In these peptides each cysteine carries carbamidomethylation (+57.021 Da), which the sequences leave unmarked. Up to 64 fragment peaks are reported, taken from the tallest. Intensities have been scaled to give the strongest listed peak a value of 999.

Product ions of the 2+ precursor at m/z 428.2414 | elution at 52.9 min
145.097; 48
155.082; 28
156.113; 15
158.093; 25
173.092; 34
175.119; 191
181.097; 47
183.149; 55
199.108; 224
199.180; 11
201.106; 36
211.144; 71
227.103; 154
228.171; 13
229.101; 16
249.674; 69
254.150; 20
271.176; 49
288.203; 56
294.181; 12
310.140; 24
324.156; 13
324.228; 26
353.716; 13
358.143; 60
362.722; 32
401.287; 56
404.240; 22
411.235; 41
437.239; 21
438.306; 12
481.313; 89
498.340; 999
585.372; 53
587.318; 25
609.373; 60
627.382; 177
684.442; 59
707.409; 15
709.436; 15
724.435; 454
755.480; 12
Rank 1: MPEPIIR, confident
Modifications: none | Elemental formula: C38H66N10O10S | Theoretical neutral mass: 854.4684 Da | Precursor mass error: -0.2 ppm | Share of listed intensity explained: 86% | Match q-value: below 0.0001 | Protein match: fumarate hydratase (KK1_006899, A0A151U4H2) | Residues: 73-79 | Order not fixed by the main ion series: none
Fragment assignments: y1 +R 175.12, y2 +I 288.20, y3 +I 401.29, y4 +P 498.34, y4^2+ 249.67, y5 +E 627.38, y6 +P 724.44, y6^2+ 362.72, b2 +MP 229.10, b3 +E 358.14, y1-NH3 158.09, y2-NH3 271.18, y4-NH3 481.31, y5-H2O 609.37, y6-NH3 707.41, y6-H2O^2+ 353.72, a2 201.11, int PI-CO 183.15, int PE-CO 199.11, int PI 211.14, int PE 227.10, int PEP 324.16, int PII 324.23, int PEPI 437.24

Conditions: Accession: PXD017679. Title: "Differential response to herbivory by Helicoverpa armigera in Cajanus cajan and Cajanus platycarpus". In terms of species, the sample is from Cajanus cajan. Leaf proteomes of pod borer susceptible Cajanus cajan and resistant wild relative Cajanus platycarpus are compared after Helicoverpa armigera herbivory. The design likely includes control and herbivore-fed leaves at time points such as 96 h. The sample: material: leaf. Digestion enzyme: trypsin. Instrument: Q Exactive HF.